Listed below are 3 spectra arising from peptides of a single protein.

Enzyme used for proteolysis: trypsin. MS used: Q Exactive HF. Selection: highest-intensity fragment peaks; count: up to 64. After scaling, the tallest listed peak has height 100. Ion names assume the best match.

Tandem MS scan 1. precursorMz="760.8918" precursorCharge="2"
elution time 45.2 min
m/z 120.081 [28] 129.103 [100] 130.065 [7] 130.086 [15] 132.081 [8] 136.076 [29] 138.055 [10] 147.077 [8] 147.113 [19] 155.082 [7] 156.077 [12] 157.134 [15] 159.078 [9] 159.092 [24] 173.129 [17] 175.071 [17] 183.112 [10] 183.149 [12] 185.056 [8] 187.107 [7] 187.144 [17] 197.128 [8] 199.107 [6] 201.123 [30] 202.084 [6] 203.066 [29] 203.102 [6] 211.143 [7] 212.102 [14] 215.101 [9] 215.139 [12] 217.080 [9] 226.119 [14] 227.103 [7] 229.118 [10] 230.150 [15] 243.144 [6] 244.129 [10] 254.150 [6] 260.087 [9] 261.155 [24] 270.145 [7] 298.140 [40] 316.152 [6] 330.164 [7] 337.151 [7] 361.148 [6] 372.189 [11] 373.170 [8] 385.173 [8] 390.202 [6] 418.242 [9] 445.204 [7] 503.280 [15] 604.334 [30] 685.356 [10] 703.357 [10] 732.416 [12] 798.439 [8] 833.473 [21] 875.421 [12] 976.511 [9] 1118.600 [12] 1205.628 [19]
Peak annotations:
129.103,y1-H2O
298.140,b3-H2O
604.334,y5
203.066,b2
261.155,y2
833.473,y7
1205.628,y11
147.113,y1
175.071,a2
130.086,y1-NH3
503.280,y4
1118.600,y10
732.416,y6
372.189,y3-H2O
244.129,y2-NH3
260.087,internal SGD
385.173,b4-H2O
185.056,b2-H2O
373.170,y3-NH3
330.164,internal DIT
316.152,b3
243.144,y2-H2O
390.202,y3
Sequence: DSISGDITKTIENK, probability 0.99

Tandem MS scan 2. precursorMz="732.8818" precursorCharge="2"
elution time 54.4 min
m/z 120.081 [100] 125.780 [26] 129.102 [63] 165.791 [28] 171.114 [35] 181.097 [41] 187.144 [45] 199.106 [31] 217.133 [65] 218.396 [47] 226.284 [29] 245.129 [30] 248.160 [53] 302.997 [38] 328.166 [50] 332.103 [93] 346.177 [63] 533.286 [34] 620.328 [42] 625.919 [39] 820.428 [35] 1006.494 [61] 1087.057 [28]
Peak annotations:
120.081,immonium F
217.133,a2
129.102,y1-H2O
346.177,b3
1006.494,y10
248.160,y2
328.166,b3-H2O
620.328,y6
181.097,internal PT-H2O
820.428,y8
171.114,internal PT-CO
533.286,y5
199.106,internal PT
245.129,b2
Sequence: FPTIADSISGDITK, probability 0.99

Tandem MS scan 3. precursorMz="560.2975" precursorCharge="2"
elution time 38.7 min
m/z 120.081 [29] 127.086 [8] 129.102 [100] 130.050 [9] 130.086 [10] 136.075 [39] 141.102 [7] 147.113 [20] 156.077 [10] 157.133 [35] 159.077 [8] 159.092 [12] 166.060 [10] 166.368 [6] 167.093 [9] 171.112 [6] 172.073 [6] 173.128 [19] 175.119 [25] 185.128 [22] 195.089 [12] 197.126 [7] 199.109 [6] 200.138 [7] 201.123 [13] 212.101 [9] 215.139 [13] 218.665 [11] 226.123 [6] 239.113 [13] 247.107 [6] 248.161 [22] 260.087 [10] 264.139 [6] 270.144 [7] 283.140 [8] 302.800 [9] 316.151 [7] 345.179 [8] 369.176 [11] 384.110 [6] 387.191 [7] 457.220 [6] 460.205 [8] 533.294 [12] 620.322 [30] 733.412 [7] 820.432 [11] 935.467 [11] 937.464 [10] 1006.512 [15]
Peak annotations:
129.102,y1-H2O
157.133,a2
620.322,y6
248.161,y2
185.128,b2
147.113,y1
1006.512,y10
533.294,y5
820.432,y8
369.176,b4-H2O
935.467,y9
130.086,y1-NH3
260.087,internal SGD
345.179,internal SISG
733.412,y7
387.191,b4
316.151,internal DSI
Sequence: IADSISGDITK, probability 0.99

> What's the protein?
Uncharacterized protein (IFM60648_03869, A0ABQ1A479, Aspergillus lentulus).

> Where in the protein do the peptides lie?
FPTIADSISGDITK (86-99), IADSISGDITK (89-99), DSISGDITKTIENK (91-104).

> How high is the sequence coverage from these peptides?
Sequence coverage is 10% (19 of 183 residues).